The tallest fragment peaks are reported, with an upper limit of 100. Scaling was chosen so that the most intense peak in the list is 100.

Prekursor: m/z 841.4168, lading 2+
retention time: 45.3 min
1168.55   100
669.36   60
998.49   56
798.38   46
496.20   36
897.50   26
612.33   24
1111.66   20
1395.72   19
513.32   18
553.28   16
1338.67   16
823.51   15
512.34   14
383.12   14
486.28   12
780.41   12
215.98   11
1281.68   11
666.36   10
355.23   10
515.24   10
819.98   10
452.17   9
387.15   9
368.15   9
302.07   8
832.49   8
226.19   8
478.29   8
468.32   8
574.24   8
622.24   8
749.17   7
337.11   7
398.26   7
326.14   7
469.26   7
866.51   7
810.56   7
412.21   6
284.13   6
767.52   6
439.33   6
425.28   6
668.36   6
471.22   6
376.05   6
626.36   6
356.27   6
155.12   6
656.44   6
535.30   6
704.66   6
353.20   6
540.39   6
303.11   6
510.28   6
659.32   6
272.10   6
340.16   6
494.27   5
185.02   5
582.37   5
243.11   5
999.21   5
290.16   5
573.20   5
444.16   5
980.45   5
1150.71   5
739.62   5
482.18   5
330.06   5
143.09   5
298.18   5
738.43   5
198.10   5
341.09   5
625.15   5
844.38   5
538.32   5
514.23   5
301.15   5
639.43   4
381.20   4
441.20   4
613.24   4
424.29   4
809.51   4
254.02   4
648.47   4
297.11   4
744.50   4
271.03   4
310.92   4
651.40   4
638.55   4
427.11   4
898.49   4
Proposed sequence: GAGTGGLGLTVEGPC[+57.0215]EAK[+8.0142], probability 99%
PTMs: carbamidomethylation on C15 and a heavy SILAC label on K18
Formula: C63[13C]6H116N18[15N]2O26S
Calculated monoisotopic mass: 1680.8232 Da
Share of listed intensity explained: 56%
Observed mass: 1680.819 Da
Order not fixed by the main ion series: G1-T4
Peak identities: 155.12 -> y1, 226.19 -> y2, 326.14 -> b5-H2O, 355.23 -> y3, 383.12 -> b6-H2O, 486.28 -> a7, 496.20 -> b7-H2O, 515.24 -> y4, 553.28 -> b8-H2O, 612.33 -> y5, 613.24 -> y5 13C, 651.40 -> y6-H2O, 656.44 -> a9, 666.36 -> b9-H2O, 669.36 -> y6, 767.52 -> b10-H2O, 780.41 -> y7-H2O, 798.38 -> y7, 832.49 -> precursor-H2O++, 866.51 -> b11-H2O, 897.50 -> y8, 898.49 -> y8 13C, 980.45 -> y9-H2O, 998.49 -> y9, 1111.66 -> y10, 1168.55 -> y11, 1281.68 -> y12, 1338.67 -> y13, 1395.72 -> y14

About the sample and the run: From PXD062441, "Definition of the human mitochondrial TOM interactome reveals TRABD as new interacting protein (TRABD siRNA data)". This one is from Homo sapiens. The sample: strain: HEK293 Flp-In T-REx; material: whole cell lysate; medium: SILAC DMEM high glucose with 10% dialyzed FBS; time: 72 h after siRNA transfection; silac mix: TRABD siRNA versus non-targeting siRNA. The peptides result from digestion with trypsin. Setup: Orbitrap Ascend, HCD. Fragment masses are of low resolution, good to about 0.5 m/z.